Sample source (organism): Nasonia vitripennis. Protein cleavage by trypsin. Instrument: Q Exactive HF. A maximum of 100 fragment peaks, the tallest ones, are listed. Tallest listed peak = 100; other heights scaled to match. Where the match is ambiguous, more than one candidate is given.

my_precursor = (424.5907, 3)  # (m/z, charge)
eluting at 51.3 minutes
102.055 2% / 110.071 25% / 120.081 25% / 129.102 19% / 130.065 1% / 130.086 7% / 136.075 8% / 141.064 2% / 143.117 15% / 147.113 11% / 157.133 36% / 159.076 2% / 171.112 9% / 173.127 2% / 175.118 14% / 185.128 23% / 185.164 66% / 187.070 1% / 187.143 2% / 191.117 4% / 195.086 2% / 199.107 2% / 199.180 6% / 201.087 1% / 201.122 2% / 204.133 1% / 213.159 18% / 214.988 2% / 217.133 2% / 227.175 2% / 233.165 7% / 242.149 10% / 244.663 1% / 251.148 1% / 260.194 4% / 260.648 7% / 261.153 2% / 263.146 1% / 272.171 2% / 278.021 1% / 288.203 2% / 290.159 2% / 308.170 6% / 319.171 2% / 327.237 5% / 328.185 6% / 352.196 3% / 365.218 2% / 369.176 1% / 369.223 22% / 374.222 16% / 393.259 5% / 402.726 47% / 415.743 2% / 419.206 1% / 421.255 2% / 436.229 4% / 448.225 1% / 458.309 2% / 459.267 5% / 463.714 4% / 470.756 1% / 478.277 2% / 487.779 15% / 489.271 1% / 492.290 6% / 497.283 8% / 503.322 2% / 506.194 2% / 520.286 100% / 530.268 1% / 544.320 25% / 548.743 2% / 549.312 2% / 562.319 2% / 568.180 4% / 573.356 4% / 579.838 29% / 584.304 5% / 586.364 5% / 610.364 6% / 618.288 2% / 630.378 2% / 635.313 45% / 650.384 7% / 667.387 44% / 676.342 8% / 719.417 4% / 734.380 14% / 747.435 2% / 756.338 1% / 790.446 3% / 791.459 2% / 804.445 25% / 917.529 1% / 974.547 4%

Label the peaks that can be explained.
175.118 y1 | 272.171 y2 | 369.223 y3 | 497.283 y4 | 610.364 y5 | 667.387 y6 | 804.445 y7 | 402.726 y7^2+ | 917.529 y8 | 459.267 y8^2+ | 974.547 y9 | 487.779 y9^2+ | 544.320 y10^2+ | 579.838 y11^2+ | 185.128 b2 | 352.196 y3-NH3 | 492.290 b10-NH3^2+ | 157.133 a2 | 242.149 int. ALG | 308.170 int. GIH | 421.255 int. LGIH | 436.229 int. HGLQ | 110.071 imm H

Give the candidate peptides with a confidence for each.
IALGIHGLQPPR [99%]
Probably co-isolated: IVDPFTR, charge 2, m/z 424.24; its peaks: 213.159 b2 | 328.185 b3 | 520.286 y4 | 635.313 y5 | 734.380 y6